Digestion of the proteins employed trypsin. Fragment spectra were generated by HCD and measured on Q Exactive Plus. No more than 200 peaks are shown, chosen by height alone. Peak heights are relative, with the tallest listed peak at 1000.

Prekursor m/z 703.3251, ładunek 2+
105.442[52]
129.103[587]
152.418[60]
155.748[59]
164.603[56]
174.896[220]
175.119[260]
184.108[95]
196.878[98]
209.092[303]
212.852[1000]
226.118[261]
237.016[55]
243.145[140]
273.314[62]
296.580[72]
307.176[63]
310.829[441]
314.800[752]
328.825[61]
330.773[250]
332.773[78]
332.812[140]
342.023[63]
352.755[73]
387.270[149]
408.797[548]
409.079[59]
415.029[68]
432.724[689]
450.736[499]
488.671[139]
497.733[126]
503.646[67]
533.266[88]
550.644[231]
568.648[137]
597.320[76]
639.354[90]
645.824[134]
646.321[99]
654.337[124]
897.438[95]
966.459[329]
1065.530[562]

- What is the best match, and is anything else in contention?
  NKVS(+79.97)EEHDVLR (prob. 0.99)

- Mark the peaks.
  y9-H3PO4 1065.530, y8-H3PO4 966.459, b2-NH3 226.118, y1 175.119, y3 387.270, b2 243.145, parent-H3PO4^2 654.337, y7 897.438, y5 639.354, y9-H3PO4^2 533.266, y10-H3PO4^2 597.320

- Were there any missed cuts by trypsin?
  missed=1; after K2.